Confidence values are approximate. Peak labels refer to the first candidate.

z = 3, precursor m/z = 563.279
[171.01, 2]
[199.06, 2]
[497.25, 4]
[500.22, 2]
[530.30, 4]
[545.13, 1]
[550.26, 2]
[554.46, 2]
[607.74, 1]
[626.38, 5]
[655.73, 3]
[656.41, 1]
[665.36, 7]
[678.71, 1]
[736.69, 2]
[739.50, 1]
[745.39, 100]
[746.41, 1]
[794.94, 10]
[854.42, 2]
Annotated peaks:
665.36 → y11++
745.39 → y12++
497.25 → y12+++
794.94 → y13++
530.30 → y13+++
199.06 → b2
Top hit: VVC[Carbamidomethyl]DDIGANYYR[Label:13C(6)15N(4)]PK[Label:13C(6)15N(2)]
Probability correct: 90%
Modified residues: carbamidomethylation on C3, a heavy SILAC label on R12 and a heavy SILAC label on K14
Molecular formula: C61[13C]12H112N14[15N]6O23S
Calculated monoisotopic mass: 1686.8155 Da
Share of listed intensity explained: 83%
Backbone bonds with an ion: 3 of 13
From protein: Coproporphyrin III ferrochelatase (cpfC, P64124)
Protein positions: 274-287
Observed mass: 1686.815 Da
Residues whose order the peaks leave open: D4-K14

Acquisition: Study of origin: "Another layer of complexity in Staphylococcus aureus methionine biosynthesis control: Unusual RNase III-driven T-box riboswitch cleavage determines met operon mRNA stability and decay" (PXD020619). Source species: Staphylococcus aureus subsp. aureus str. Newman. Experimental condition: strain: Newman; material: cells; medium: chemically defined medium without methionine; treatment: methionine addition after methionine deprivation; dose: 10 mM methionine. Cleavage enzyme: trypsin. Expect fragment mass errors of up to 0.5 m/z.